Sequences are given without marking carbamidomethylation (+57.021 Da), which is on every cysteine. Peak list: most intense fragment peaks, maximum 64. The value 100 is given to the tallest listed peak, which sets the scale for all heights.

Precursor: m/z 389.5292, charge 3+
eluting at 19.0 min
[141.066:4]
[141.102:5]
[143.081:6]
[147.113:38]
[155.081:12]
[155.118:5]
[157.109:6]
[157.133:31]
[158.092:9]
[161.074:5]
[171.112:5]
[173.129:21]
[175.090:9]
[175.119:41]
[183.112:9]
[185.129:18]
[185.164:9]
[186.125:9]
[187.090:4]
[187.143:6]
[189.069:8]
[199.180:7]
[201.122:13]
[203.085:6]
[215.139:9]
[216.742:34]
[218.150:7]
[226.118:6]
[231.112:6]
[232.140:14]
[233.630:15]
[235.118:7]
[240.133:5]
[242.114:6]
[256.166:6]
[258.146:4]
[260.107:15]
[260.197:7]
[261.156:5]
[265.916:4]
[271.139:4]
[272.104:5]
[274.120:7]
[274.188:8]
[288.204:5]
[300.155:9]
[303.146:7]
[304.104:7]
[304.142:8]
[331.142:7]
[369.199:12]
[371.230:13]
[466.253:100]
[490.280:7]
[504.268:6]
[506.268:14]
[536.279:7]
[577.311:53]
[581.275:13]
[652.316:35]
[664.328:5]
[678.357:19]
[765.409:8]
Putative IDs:
#1 AGMAAIADPHGR (very high, 99%)
Modifications: none | Chemical formula: C48H79N17O15S | Calculated mass: 1165.5662 Da | Share of listed intensity explained: 37% | Protein: Arachidonate--CoA ligase (SLC27A1, F1MB67) | Position in protein: 576-587 | Taxon: Bos taurus | Precursor neutral mass: 1165.566 Da | Order taken from the database: A1-M3, A5-I6
Annotation: [(466.253, "y4"), (175.119, "y1"), (652.316, "y6"), (233.630, "y4^2"), (260.107, "b3"), (232.140, "y2"), (581.275, "y5"), (369.199, "y3"), (300.155, "internal IAD"), (158.092, "y1-NH3"), (274.120, "internal MAA"), (331.142, "b4"), (303.146, "a4"), (256.166, "internal AAI"), (157.109, "y1-H2O")]

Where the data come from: organism=Bos taurus. Frozen pituitary tissue was bead-homogenised and the protein extracted, then digested with the PreOmics iST kit. Label-free LC-MS/MS used an M-Class UPLC coupled to a Q Exactive HF-X in random order. Proteins were quantified with MaxQuant. Conditions of this sample: material: anterior pituitary; time: 21 weeks of age. The protease used was trypsin. Fragmented using HCD.